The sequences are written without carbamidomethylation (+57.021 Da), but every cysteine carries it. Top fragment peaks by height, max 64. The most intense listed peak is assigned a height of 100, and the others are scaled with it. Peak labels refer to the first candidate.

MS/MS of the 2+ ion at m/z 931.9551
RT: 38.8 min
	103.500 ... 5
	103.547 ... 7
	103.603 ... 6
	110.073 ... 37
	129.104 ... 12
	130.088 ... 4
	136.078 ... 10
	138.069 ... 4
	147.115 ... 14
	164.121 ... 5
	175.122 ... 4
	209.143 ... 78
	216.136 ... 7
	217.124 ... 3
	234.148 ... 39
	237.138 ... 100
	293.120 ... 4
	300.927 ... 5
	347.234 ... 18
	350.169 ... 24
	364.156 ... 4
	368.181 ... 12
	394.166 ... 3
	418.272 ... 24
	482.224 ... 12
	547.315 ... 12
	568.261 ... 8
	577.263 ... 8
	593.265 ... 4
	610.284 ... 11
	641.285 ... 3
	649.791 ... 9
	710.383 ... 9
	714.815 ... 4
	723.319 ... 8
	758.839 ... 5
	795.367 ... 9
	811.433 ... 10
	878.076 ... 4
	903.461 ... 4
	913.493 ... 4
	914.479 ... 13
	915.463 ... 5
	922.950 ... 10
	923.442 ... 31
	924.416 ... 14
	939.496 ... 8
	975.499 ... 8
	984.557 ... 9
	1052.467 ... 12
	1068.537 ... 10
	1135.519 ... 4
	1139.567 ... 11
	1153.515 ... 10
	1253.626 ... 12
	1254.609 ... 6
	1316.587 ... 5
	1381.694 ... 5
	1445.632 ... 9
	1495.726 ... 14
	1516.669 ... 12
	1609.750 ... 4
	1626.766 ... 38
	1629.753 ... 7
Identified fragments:
147.115: y1 +K
234.148: y2 +S
347.234: y3 +L
418.272: y4 +A
547.315: y5 +E
710.383: y6 +Y
811.433: y7 +T
939.496: y8 +Q
1068.537: y9 +E
1139.567: y10 +A
1253.626: y11 +N
1495.726: y13 +NQ
1626.766: y14 +M
237.138: b2 +HV
368.181: b3 +M
482.224: b4 +N
610.284: b5 +Q
795.367: b7 +NA
924.416: b8 +E
1052.467: b9 +Q
1153.515: b10 +T
577.263: b10(2+)
1316.587: b11 +Y
1445.632: b12 +E
723.319: b12(2+)
1516.669: b13 +A
758.839: b13(2+)
1629.753: b14 +L
129.104: y1-18
130.088: y1-17
216.136: y2-18
217.124: y2-17
1609.750: y14-17
350.169: b3-18
593.265: b5-17
1135.519: b10-18
568.261: b10-18(2+)
649.791: b11-18(2+)
209.143: a2
922.950: prec-18(2+)
923.442: prec-17(2+)
293.120: int. YE
364.156: int. YEA
394.166: int. TYE
110.073: Imm-H
136.078: Imm-Y
ID: HVMNQNAEQTYEALSK
ID confidence: 0.99
Modifications: none
Calculated mass: 1861.8629 Da
Backbone bonds with an ion: 14 of 15
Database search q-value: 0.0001
Protein: Chaperone protein ClpB (clpB, A0A2X0QM83)
Location: 147-162
Organism: Brochothrix thermosphacta
Neutral mass: 1861.896 Da
Order not fixed by the main ion series: H1-V2

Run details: Recorded for this sample: material: bacterial cells; medium: meat simulation medium; time: exponential growth phase. Proteolysis was carried out with trypsin. Acquisition details: instrument Q Exactive HF-X, fragmentation HCD.